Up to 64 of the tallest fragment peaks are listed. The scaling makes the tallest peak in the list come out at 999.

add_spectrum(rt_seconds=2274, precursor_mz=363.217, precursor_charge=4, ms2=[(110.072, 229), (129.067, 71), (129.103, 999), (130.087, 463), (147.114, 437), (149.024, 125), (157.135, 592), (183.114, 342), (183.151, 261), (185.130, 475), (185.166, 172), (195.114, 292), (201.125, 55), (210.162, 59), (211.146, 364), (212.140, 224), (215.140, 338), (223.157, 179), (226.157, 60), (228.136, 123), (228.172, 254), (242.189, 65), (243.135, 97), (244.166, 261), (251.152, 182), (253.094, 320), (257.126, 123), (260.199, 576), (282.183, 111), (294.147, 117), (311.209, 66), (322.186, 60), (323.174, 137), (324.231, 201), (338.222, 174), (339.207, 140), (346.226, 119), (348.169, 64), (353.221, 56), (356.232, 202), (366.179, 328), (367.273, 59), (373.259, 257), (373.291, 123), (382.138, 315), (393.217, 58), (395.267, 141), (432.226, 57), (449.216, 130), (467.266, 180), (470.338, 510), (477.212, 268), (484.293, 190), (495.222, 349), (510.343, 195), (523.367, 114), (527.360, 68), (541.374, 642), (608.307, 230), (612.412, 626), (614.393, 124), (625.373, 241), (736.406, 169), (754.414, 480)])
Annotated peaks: imm(H) at 110.072, y1-H2O at 129.103, y1-NH3 at 130.087, y1 at 147.114, b2-H2O at 210.162, b2-NH3 at 211.146, b2 at 228.172, y2-H2O at 242.189, y2 at 260.199, b3-H2O at 338.222, b3-NH3 at 339.207, b3 at 356.232, int N[Deamidated]HI at 366.179, int EN[Deamidated]H at 382.138, b4-NH3 at 467.266, b4 at 484.293, int IEN[Deamidated]H at 495.222, y4 at 510.343, y5 at 625.373, y6-H2O at 736.406, y6 at 754.414
Sequence: KVQQVIEN[Deamidated]HILK (confident)
Chemical formula: C65H112N18O19
Calculated monoisotopic mass: 1448.8351 Da
Source protein: DNA-binding protein RFXANK (RFXANK, O14593)
Species: Homo sapiens
Observed mass: 1448.839 Da

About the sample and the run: Sample species: Homo sapiens. The digestion used trypsin. The technique used to fragment the peptides was HCD.